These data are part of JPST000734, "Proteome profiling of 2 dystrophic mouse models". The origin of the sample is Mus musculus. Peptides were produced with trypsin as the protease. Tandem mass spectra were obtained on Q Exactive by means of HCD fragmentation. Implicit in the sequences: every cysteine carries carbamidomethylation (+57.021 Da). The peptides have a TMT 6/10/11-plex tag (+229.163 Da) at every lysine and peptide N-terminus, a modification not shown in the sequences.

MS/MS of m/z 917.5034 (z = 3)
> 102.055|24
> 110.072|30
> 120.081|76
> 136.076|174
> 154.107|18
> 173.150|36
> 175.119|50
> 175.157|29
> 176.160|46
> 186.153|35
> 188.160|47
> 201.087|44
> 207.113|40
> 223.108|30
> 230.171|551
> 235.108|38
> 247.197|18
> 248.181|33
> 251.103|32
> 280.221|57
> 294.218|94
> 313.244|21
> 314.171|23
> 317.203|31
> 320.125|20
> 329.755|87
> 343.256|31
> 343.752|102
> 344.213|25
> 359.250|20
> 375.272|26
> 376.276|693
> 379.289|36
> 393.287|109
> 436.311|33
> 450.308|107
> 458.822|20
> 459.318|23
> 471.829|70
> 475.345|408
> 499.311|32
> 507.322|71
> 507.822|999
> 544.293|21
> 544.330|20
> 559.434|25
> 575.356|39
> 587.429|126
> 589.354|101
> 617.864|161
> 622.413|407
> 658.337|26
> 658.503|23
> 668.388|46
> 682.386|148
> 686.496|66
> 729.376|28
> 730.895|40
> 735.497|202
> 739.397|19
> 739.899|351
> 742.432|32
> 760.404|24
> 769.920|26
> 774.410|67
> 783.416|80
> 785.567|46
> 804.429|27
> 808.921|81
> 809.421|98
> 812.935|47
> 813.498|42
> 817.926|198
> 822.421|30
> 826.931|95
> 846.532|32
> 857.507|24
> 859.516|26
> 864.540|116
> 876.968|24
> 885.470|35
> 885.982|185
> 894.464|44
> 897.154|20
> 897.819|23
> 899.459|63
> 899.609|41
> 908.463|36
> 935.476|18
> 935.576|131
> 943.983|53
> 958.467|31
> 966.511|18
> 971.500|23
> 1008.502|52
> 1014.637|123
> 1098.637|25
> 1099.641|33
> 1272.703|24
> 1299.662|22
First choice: KVVNDYGEDSSYAELFVK
Conf.: 0.99
Alternative assignments: none found
Modified residues: only the fixed ones
Formula: C117[13C]12H199N24[15N]3O38
Calculated mass: 2749.4783 Da
Share of listed intensity explained: 77%
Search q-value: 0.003
Source protein: Titin (Ttn, A2ASS6)
Observed mass: 2749.488 Da
Order taken from the database: none
Annotation:
507.822,b5++
376.276,y1
230.171,tag ion
475.345,y2
622.413,y3
739.899,b9++
735.497,y4
817.926,b11-H2O++
136.076,immonium Y
617.864,b7++
682.386,b8++
935.576,y6
587.429,b1
1014.637,b5
864.540,y5
393.287,b3++
450.308,b4++
343.752,b2++
589.354,b6++
826.931,b11++
294.218,b1++
783.416,b10++
120.081,immonium F
774.410,b10-H2O++
686.496,b2
899.459,b12-H2O++
943.983,b13++
1008.502,b14++
785.567,b3
201.087,int(AE)
899.609,b4
207.113,int(YA-CO)
730.895,b9-H2O++
235.108,int(YA)
908.463,b12++
1099.641,y7 13C
846.532,y5-H2O
251.103,int(SY)
499.311,b5-NH3++
223.108,int(SY-CO)
559.434,a1
1098.637,y7
1272.703,y9
102.055,immonium E
314.171,int(AEL)
658.503,a2
359.250,y1-NH3
935.476,b13-NH3++